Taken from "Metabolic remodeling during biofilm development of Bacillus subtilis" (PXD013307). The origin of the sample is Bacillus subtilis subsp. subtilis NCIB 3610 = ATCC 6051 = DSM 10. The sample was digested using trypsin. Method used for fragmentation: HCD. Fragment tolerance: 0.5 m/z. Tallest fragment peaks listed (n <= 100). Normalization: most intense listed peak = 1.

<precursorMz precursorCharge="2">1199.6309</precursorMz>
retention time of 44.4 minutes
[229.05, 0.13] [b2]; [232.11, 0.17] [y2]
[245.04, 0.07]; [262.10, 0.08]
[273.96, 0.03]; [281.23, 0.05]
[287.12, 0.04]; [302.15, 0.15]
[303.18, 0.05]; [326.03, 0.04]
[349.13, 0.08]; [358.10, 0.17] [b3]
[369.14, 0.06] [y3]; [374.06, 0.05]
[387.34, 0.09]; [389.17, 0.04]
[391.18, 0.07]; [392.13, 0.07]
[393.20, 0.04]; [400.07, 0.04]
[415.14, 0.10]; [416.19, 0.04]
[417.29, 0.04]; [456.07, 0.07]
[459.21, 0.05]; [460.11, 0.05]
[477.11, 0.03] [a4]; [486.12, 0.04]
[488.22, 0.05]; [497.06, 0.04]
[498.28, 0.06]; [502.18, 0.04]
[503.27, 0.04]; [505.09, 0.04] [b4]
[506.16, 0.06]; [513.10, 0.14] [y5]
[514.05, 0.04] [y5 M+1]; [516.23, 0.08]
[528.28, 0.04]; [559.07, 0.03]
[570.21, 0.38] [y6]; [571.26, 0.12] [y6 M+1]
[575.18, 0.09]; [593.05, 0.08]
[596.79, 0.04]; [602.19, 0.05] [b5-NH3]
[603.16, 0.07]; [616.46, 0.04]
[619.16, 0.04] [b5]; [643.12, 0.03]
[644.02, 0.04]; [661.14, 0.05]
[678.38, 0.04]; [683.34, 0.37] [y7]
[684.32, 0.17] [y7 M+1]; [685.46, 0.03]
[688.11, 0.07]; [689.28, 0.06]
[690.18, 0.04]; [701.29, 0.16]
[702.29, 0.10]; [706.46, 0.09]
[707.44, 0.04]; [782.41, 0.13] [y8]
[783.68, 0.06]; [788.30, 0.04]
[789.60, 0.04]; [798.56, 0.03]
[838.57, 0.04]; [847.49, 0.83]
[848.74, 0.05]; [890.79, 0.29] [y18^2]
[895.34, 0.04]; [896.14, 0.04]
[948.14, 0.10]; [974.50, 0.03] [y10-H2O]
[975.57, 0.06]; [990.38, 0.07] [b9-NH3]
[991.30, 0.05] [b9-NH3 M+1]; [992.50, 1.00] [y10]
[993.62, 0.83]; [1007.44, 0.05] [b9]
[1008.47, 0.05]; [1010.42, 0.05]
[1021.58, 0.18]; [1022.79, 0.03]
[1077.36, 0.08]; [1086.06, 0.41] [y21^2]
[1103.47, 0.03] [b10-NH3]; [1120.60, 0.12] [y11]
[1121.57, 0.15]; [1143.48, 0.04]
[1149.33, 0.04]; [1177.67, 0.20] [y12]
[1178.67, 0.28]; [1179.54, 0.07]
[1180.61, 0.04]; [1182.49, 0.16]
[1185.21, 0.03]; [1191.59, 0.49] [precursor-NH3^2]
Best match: IDEFNSPGFITGKPLVLGGSHGR
Chance of being right: 0.99
Other possibilities: none in contention
Modified residues: none; Formula: C108H168N30O32; Calculated monoisotopic mass: 2397.2441 Da; Mass error: +1.3 ppm; Explained intensity: 43%; Backbone bonds with an ion: 14 of 22; Protein: Cryptic catabolic NAD-specific glutamate dehydrogenase GudB (gudB, P50735); Taxon: Bacillus subtilis